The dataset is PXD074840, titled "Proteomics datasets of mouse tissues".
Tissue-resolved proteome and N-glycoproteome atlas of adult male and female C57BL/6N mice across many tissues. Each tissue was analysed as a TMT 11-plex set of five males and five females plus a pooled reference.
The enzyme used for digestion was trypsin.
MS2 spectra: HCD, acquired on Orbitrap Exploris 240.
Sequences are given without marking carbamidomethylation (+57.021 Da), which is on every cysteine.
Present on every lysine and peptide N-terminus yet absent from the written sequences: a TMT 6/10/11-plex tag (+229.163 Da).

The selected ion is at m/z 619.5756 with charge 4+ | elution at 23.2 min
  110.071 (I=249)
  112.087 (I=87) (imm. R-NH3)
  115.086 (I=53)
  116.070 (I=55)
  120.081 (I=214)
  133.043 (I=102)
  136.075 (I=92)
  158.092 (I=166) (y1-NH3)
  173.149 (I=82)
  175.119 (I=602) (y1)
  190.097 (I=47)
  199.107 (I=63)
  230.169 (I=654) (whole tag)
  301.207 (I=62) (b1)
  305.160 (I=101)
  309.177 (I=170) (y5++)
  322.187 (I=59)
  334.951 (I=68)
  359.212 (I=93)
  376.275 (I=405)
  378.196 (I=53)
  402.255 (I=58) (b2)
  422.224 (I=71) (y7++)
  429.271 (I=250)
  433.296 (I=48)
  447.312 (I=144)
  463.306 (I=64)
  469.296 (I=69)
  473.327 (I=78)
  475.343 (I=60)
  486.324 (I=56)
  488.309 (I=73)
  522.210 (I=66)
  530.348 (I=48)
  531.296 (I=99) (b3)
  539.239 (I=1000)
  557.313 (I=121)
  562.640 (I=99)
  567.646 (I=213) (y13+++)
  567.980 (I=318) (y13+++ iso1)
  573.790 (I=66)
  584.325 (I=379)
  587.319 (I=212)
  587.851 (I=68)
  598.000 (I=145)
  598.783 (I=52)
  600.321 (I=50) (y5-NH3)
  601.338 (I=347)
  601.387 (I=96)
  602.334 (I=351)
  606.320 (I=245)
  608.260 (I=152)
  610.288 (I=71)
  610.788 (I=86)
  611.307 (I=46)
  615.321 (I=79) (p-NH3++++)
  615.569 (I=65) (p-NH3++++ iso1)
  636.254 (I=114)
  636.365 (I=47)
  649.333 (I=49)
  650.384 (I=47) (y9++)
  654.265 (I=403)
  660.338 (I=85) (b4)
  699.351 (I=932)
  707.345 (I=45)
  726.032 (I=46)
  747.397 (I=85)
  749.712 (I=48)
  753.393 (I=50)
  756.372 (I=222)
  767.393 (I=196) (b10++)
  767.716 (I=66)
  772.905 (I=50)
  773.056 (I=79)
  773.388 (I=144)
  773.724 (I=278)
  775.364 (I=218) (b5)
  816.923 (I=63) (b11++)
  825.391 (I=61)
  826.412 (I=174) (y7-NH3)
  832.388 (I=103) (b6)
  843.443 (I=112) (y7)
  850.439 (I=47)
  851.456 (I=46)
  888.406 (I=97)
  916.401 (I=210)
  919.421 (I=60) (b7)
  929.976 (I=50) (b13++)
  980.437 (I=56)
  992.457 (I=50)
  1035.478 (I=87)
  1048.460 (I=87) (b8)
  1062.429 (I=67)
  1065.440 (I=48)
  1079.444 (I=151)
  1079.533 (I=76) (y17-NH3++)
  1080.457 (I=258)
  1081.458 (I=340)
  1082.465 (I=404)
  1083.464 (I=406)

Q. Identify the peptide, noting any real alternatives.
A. ATEEDGSEQKVPEATNRR, confident, 99%

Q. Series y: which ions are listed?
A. y1, y5, y7, y9 and y13.